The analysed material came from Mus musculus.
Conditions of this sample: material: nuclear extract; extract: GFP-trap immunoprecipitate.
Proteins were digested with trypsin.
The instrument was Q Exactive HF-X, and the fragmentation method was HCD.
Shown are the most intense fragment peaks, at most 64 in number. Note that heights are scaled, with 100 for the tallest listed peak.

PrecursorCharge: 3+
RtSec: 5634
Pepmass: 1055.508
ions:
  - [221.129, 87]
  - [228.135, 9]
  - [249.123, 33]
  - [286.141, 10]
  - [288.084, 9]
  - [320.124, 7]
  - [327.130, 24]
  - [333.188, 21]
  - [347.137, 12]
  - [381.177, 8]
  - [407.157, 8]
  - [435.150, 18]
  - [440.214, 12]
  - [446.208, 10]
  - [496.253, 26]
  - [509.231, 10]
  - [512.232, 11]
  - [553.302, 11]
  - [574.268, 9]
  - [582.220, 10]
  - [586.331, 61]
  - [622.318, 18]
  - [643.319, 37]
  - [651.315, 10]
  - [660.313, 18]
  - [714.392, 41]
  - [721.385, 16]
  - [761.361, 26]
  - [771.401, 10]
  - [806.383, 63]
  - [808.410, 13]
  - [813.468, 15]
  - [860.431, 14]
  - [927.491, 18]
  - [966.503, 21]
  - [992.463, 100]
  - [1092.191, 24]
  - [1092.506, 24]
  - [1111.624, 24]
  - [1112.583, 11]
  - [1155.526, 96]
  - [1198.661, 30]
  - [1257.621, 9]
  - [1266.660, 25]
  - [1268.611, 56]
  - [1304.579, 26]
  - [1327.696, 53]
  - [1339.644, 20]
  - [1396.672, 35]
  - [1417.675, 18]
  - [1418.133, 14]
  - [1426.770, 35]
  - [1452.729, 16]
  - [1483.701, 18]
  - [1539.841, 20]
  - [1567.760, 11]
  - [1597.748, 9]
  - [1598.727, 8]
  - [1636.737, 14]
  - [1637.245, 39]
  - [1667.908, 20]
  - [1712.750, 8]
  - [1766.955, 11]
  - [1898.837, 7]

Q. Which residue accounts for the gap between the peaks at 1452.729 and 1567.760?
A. The gap comes to 115.031. The residue that fits is aspartate (D), residue mass 115.027.

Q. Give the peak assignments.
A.
992.463 → y7
1155.526 → y8
806.383 → y6
1268.611 → y9
643.319 → y5
1396.672 → y11
496.253 → y4
1266.660 → b12
333.188 → y3
1339.644 → y10
1483.701 → y12
927.491 → b9
1452.729 → b14
1567.760 → b15
512.232 → int. PLGED
286.141 → b3
1597.748 → y13
1898.837 → y16

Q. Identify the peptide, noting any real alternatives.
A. GLDADSLRVEPLGEDNSGALYWYFYGTR
Probability correct: 99%
Competing matches: n/a

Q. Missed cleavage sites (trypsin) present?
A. Missed sites: 1, after R8.

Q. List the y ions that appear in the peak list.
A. y3, y4, y5, y6, y7, y8, y9, y10, y11, y12, y13 and y16.

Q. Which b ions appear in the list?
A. b3, b9, b12, b14 and b15.

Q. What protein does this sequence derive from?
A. Chromatin remodeling regulator CECR2 (Cecr2, E9Q2Z1), residues 136 to 163.